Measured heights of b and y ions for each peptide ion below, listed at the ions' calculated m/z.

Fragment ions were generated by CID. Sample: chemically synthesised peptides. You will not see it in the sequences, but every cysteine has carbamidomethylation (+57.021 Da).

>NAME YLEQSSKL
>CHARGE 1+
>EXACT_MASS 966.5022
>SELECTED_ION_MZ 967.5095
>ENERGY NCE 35
m/z	RelativeIntensity	Annotation
277.155	14	b2
347.229	7	y3
406.197	20	b3
434.261	45	y4
534.256	67	b4
562.320	71	y5
621.288	56	b5
691.362	76	y6
708.320	58	b6
804.446	8	y7
836.415	100	b7
//

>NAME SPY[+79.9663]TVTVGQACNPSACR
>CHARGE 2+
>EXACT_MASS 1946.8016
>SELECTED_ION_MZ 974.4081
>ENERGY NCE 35
m/z	RelativeIntensity	Annotation
335.150	2	y2
406.187	1	y3
428.122	4	b3
493.219	1	y4
529.169	4	b4
560.735	1	y10^2
590.271	17	y5
610.269	8	y11^2
628.238	7	b5
704.314	9	y6
729.286	8	b6
760.851	1	y14^2
828.354	12	b7
864.345	13	y7
885.375	3	b8
930.892	2	y16^2
935.382	18	y8
1013.434	4	b9
1063.441	5	y9
1084.471	4	b10
1120.462	100	y10
1219.531	10	y11
1244.502	2	b11
1320.578	24	y12
1358.545	9	b12
1419.647	4	y13
1455.597	2	b13
1520.694	6	y14
1613.667	2	b15
1773.697	2	b16
//

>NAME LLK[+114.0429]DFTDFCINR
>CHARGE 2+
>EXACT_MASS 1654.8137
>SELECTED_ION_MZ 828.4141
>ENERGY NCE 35
m/z	RelativeIntensity	Annotation
289.162	9	y2
402.246	8	y3
412.690	2	y6^2
416.732	1	b6^2
469.313	41	b3
474.245	1	b7^2
562.277	30	y4
584.340	12	b4
627.795	2	b9^2
684.337	3	b10^2
709.345	44	y5
715.330	100	y10^2
731.409	17	b5
741.358	6	b11^2
771.872	16	y11^2
925.420	37	y7
947.483	17	b7
1072.488	38	y8
1094.552	13	b8
1187.515	61	y9
1254.582	6	b9
1367.666	10	b10
1429.653	5	y10
1481.709	4	b11
//

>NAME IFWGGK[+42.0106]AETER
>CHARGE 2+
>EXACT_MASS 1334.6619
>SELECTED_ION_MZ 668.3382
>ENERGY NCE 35
m/z	RelativeIntensity	Annotation
261.160	6	b2
304.162	2	y2
401.716	4	b7^2
405.209	9	y3
447.239	5	b3
504.261	7	b4
534.252	8	y4
538.262	100	y9^2
561.282	1	b5
605.289	15	y5
611.796	12	y10^2
731.388	8	b6
775.394	4	y6
802.425	4	b7
832.416	15	y7
889.437	37	y8
931.467	5	b8
1032.515	1	b9
1075.517	29	y9
1161.557	2	b10
//

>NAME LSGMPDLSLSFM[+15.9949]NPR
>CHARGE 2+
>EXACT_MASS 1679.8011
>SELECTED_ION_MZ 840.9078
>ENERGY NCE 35
m/z	RelativeIntensity	Annotation
258.145	3	b3
272.172	5	y2
386.215	7	y3
389.185	7	b4
486.238	1	b5
533.250	9	y4
540.779	1	y9^2
601.265	6	b6
646.819	100	y11^2
680.318	21	y5
712.339	8	y12^2
714.349	13	b7
740.850	14	y13^2
767.350	46	y6
784.366	10	y14^2
801.381	8	b8
880.435	24	y7
914.465	8	b9
967.467	42	y8
1001.497	4	b10
1080.551	11	y9
1148.566	2	b11
1195.578	4	y10
1292.630	82	y11
1295.601	5	b12
1409.644	6	b13
1480.692	1	y13
//

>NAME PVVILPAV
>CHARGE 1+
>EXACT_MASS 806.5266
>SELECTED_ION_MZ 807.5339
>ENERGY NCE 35
m/z	RelativeIntensity	Annotation
286.176	6	y3
296.197	18	b3
399.260	7	y4
409.281	43	b4
512.344	3	y5
522.365	100	b5
619.418	5	b6
690.455	11	b7
//

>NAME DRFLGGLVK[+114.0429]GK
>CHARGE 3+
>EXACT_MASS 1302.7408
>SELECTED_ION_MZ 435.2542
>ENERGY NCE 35
m/z	RelativeIntensity	Annotation
204.134	24	y2
223.640	2	y3^2
273.174	32	y4^2
323.669	3	b6^2
329.716	10	y5^2
358.227	6	y6^2
380.211	53	b7^2
386.737	7	y7^2
419.204	2	b3
429.745	3	b8^2
446.272	100	y3
532.288	7	b4
545.341	77	y4
550.814	36	b9^2
579.325	2	b10^2
589.309	8	b5
594.864	10	y10^2
646.331	30	b6
658.425	2	y5
715.446	2	y6
759.415	55	b7
772.468	2	y7
858.483	11	b8
//

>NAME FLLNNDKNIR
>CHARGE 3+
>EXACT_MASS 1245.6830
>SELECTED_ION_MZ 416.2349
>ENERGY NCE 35
m/z	RelativeIntensity	Annotation
175.119	4	y1
261.160	26	b2
288.203	5	y2
323.188	8	y5^2
374.244	3	b3
380.209	5	y6^2
402.246	11	y3
437.230	12	y7^2
480.251	2	b8^2
488.287	2	b4
493.773	100	y8^2
530.341	1	y4
536.793	1	b9^2
550.315	12	y9^2
759.411	1	y6
//

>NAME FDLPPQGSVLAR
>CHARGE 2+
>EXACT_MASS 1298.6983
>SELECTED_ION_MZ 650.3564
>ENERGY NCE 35
m/z	RelativeIntensity	Annotation
246.156	1	y2
263.103	2	b2
359.240	2	y3
376.187	3	b3
414.240	2	y8^2
462.767	100	y9^2
473.239	2	b4
519.309	19	y10^2
545.341	3	y5
576.822	2	y11^2
602.362	7	y6
698.351	2	b6
730.421	2	y7
755.372	2	b7
827.473	11	y8
924.526	19	y9
941.473	1	b9
1037.610	2	y10
1054.557	3	b10
1125.594	2	b11
//

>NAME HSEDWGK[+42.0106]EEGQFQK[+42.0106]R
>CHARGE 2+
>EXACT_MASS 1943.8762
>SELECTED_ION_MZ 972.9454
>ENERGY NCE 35
m/z	RelativeIntensity	Annotation
345.224	5	y2
354.141	3	b3
469.168	35	b4
473.283	10	y3
620.352	29	y4
655.247	17	b5
712.269	6	b6
738.865	3	y11^2
748.410	9	y5
805.432	74	y6
860.900	2	y13^2
882.374	28	b7
885.890	1	b14^2
904.416	10	y14^2
934.474	55	y7
1011.417	28	b8
1063.517	58	y8
1140.459	40	b9
1197.481	6	b10
1233.622	22	y9
1290.644	76	y10
1325.539	20	b11
1472.608	12	b12
1476.723	100	y11
1591.750	29	y12
1600.666	8	b13
1720.792	28	y13
1770.772	12	b14
1807.825	11	y14
//

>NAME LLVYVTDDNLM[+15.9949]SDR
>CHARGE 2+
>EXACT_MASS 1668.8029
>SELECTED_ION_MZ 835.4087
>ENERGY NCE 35
m/z	RelativeIntensity	Annotation
326.244	10	b3
377.178	10	y3
489.307	13	b4
524.213	13	y4
541.725	3	y9^2
588.376	19	b5
591.259	4	y10^2
637.297	6	y5
672.790	12	y11^2
689.423	7	b6
722.325	26	y12^2
751.340	11	y6
778.867	2	y13^2
804.450	9	b7
866.367	17	y7
919.477	5	b8
981.394	36	y8
1033.520	2	b9
1082.442	100	y9
1146.604	8	b10
1181.510	37	y10
1293.640	8	b11
1344.574	29	y11
1380.672	2	b12
1443.642	5	y12
1495.698	2	b13
//

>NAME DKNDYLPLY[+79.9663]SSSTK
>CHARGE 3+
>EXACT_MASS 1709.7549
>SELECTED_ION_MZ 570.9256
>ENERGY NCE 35
m/z	RelativeIntensity	Annotation
318.635	2	b5^2
358.172	1	b3
375.177	7	b6^2
422.225	1	y4
423.703	5	b7^2
473.199	2	b4
480.245	4	b8^2
481.715	100	y8^2
509.257	3	y5
538.257	9	y9^2
601.760	3	b9^2
636.262	10	b5
677.302	5	y11^2
732.308	2	b12^2
734.324	2	y12^2
749.346	45	b6
752.286	7	y6
865.370	2	y7
962.423	13	y8
//

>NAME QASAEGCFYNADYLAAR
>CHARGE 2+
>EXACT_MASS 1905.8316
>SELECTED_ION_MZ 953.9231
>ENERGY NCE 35
m/z	RelativeIntensity	Annotation
317.193	22	y3
358.172	1	b4
430.277	26	y4
487.215	11	b5
528.759	3	y9^2
544.236	12	b6
593.341	54	y5
704.267	6	b7
708.367	51	y6
710.819	6	y12^2
775.341	15	y13^2
779.405	46	y7
810.859	11	y14^2
851.335	12	b8
854.375	32	y15^2
889.894	11	y16^2
893.448	100	y8
1014.399	14	b9
1056.511	85	y9
1128.442	10	b10
1199.479	7	b11
1203.579	81	y10
1314.505	17	b12
1363.610	26	y11
1420.631	97	y12
1477.569	3	b13
1549.674	21	y13
1590.653	11	b14
1620.711	10	y14
1661.690	6	b15
1707.743	7	y15
1732.727	6	b16
//